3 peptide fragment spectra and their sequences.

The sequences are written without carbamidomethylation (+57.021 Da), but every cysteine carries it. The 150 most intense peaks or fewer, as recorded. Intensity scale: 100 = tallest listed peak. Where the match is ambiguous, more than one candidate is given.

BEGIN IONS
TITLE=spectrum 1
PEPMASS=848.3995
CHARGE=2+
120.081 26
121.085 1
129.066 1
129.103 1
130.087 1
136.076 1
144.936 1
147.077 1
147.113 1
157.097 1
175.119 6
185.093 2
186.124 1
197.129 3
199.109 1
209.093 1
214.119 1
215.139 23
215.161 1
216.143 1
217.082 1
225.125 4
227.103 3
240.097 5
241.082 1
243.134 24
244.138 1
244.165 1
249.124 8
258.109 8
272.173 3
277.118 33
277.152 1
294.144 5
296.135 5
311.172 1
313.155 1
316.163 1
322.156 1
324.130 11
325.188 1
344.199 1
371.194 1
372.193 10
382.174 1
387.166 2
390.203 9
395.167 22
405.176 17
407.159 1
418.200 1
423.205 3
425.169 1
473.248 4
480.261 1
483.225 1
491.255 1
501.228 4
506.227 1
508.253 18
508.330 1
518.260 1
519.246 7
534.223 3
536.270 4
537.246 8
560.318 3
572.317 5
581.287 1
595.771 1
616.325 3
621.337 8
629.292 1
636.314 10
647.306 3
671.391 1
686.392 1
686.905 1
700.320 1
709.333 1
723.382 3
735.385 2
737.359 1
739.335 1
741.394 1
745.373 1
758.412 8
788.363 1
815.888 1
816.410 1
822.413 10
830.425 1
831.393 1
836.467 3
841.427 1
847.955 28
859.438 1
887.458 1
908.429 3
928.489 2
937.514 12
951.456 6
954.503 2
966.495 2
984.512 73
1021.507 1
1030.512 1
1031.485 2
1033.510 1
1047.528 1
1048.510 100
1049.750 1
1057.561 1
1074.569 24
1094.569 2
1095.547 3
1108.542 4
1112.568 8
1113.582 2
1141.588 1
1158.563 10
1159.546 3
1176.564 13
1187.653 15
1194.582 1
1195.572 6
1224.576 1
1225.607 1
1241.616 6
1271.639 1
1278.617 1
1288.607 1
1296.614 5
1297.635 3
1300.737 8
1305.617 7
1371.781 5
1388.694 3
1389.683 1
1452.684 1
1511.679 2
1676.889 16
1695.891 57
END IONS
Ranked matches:
* EIFEQPESVVNTM[Oxidation]R isolated at M+1 0.90
Peak labels: 120.081 = imm F | 121.085 = imm F 13C | 175.119 = y1 | 215.139 = a2 | 216.143 = a2 13C | 225.125 = b2-H2O | 243.134 = b2 | 244.138 = b2 13C | 322.156 = y2 | 372.193 = b3-H2O | 387.166 = internal FEQ-H2O | 390.203 = b3 | 405.176 = internal FEQ | 423.205 = y3 | 473.248 = y4-CH4SO | 501.228 = b4-H2O | 518.260 = internal IFEQ | 519.246 = b4 | 537.246 = y4 | 572.317 = y5-CH4SO | 629.292 = b5-H2O | 636.314 = y5 | 647.306 = b5 | 735.385 = y6 | 758.412 = y7-CH4SO | 822.413 = y7 | 887.458 = y8-CH4SO | 951.456 = y8 | 984.512 = y9-CH4SO | 1030.512 = y9-H2O | 1031.485 = y9-NH3 | 1048.510 = y9 | 1112.568 = y10-CH4SO | 1158.563 = b10 | 1159.546 = y10-NH3 | 1176.564 = y10 | 1241.616 = y11-CH4SO | 1305.617 = y11 | 1452.684 = y12

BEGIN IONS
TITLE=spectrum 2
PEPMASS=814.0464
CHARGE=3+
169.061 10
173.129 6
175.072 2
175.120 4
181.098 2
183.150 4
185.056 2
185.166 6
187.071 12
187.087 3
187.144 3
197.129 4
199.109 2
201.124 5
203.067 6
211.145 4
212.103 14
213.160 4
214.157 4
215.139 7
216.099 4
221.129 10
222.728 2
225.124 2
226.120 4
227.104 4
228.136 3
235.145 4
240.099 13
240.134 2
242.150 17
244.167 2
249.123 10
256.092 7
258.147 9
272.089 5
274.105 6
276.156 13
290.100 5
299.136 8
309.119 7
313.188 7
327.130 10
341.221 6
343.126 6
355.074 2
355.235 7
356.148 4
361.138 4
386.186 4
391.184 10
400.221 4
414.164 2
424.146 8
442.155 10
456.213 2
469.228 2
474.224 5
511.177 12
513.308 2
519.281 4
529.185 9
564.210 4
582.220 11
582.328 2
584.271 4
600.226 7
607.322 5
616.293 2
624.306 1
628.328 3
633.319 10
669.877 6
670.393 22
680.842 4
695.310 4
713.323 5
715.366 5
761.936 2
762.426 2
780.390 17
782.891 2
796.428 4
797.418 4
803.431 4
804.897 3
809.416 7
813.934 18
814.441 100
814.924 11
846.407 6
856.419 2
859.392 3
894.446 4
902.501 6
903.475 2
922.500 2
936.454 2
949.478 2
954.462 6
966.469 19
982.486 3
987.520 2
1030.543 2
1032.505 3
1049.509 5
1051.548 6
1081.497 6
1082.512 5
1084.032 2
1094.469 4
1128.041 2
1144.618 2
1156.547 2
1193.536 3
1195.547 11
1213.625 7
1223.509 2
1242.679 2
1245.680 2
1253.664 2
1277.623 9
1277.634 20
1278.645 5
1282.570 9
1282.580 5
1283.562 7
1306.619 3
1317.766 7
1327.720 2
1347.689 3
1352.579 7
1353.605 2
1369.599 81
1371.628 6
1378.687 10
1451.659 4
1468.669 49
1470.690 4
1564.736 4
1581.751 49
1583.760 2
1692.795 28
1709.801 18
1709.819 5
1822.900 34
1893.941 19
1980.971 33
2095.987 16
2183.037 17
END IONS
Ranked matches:
* EGASDSALQLVSSNDWFNKDEK 0.99
Peak labels: 169.061 = b2-H2O | 175.072 = internal SS | 185.056 = internal SD-H2O | 185.166 = internal LV-CO | 187.071 = b2 | 187.087 = y3-H2O^2 | 203.067 = internal SD | 213.160 = internal LV | 214.157 = internal LQ-CO | 216.099 = internal GAS | 240.099 = b3-H2O | 242.150 = internal LQ | 256.092 = internal ASD-H2O | 258.147 = y2-H2O | 272.089 = internal SDS-H2O | 274.105 = internal ASD | 276.156 = y2 | 290.100 = internal SDS | 313.188 = internal ALQ | 327.130 = b4-H2O | 341.221 = internal QLV | 355.235 = internal LQL | 361.138 = internal ASDS | 391.184 = y3 | 400.221 = internal SALQ | 442.155 = b5-H2O | 519.281 = y4 | 529.185 = b6-H2O | 600.226 = b7-H2O | 616.293 = y5-NH3 | 633.319 = y5 | 780.390 = y6 | 846.407 = y14-H2O^2 | 859.392 = b9 | 954.462 = b10-H2O | 966.469 = y7 | 982.486 = y17-NH3^2 | 1081.497 = y8 | 1195.547 = y9 | 1282.570 = y10 | 1352.579 = y11-NH3 | 1369.599 = y11 | 1451.659 = y12-NH3 | 1468.669 = y12 | 1564.736 = y13-NH3 | 1581.751 = y13 | 1692.795 = y14-NH3 | 1709.819 = y14 | 1822.900 = y15 | 1893.941 = y16 | 1980.971 = y17 | 2095.987 = y18 | 2183.037 = y19

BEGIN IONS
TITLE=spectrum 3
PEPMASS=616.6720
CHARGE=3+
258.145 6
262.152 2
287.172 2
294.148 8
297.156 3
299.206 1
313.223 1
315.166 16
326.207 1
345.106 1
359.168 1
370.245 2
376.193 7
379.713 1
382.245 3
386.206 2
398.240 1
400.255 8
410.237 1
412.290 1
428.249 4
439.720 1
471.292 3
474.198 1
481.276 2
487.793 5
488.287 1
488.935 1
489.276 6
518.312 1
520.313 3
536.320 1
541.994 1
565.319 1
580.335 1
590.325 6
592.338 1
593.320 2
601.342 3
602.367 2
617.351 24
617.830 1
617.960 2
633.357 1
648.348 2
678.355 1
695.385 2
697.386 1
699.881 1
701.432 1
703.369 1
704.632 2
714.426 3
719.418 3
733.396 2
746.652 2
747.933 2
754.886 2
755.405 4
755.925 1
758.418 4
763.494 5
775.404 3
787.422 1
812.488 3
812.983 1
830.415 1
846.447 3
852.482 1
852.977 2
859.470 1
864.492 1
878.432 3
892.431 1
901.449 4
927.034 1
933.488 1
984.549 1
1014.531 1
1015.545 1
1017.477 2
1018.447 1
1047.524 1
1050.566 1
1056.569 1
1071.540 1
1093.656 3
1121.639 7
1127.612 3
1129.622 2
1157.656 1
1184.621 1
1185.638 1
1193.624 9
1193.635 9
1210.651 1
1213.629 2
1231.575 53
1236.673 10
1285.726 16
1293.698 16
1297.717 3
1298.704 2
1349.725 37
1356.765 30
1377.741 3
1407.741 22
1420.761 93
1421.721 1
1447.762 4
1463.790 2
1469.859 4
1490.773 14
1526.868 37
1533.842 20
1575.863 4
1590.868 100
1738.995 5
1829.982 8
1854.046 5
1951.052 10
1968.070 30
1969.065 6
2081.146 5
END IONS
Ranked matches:
* SGIGIAGVGTFRPDLIM[Oxidation]K 0.90
Peak labels: 258.145 = b3 | 287.172 = a4 | 294.148 = y2 | 297.156 = b4-H2O | 315.166 = b4 | 400.255 = a5 | 410.237 = b5-H2O | 428.249 = b5 | 481.276 = b6-H2O | 520.313 = y4 | 758.418 = y14-H2O^2 | 787.422 = y15-NH3^2 | 852.482 = y16^2 | 852.977 = y16^2 13C | 1193.635 = y10 | 1285.726 = y12-CH4SO | 1349.725 = y12 | 1356.765 = y13-CH4SO | 1420.761 = y13 | 1526.868 = y15-CH4SO | 1533.842 = y14 | 1590.868 = y15

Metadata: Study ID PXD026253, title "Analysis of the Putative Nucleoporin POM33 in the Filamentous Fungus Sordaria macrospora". Taxon: Sordaria macrospora. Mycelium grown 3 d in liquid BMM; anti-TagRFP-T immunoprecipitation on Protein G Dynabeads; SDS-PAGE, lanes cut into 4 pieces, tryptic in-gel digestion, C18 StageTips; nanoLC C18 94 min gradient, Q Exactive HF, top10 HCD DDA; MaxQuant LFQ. Digest: trypsin. For these measurements the instrument was Q Exactive HF. Fragments with a clear isotope pattern were recalculated as singly charged ions.